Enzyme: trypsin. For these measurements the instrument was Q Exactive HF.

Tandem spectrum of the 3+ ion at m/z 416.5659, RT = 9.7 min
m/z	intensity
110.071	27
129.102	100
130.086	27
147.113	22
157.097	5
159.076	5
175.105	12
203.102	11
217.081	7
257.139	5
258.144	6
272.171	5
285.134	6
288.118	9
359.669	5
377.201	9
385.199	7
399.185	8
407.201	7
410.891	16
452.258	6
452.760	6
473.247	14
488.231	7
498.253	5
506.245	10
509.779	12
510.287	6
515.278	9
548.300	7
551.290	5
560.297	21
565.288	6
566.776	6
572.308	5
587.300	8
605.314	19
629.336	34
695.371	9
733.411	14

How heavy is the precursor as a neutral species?
Evaluating 3 × (m/z − 1.00728) gives 1246.676 Da.

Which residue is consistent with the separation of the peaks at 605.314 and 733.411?
A difference of 128.097 is observed; it matches lysine (K), residue mass 128.095.

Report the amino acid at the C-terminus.
Lysine, i.e. K.

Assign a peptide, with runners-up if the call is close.
KTDAVKVETEK
Estimated confidence: 99%
Lower-ranked matches: none close

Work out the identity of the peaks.
ion	m/z
y1-H2O+	129.102
y1-NH3+	130.086
y1+	147.113
int(TD)	217.081
b5++	258.144
int(TDA)	288.118
y3+	377.201
b4-NH3+	399.185
precursor-NH3+++	410.891
y8++	452.258
y8++ 13C	452.760
y4-H2O+	488.231
b5-NH3+	498.253
y4+	506.245
y9++	509.779
b5+	515.278
b10++	551.290
y10++	560.297
y5-H2O+	587.300
y5+	605.314
y6+	733.411

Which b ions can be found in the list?
b5 and b10.

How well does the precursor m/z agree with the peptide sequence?
The calculated m/z comes out at 416.5662, for an error of -0.8 ppm.

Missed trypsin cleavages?
2, on the C-terminal side of K1 and K6.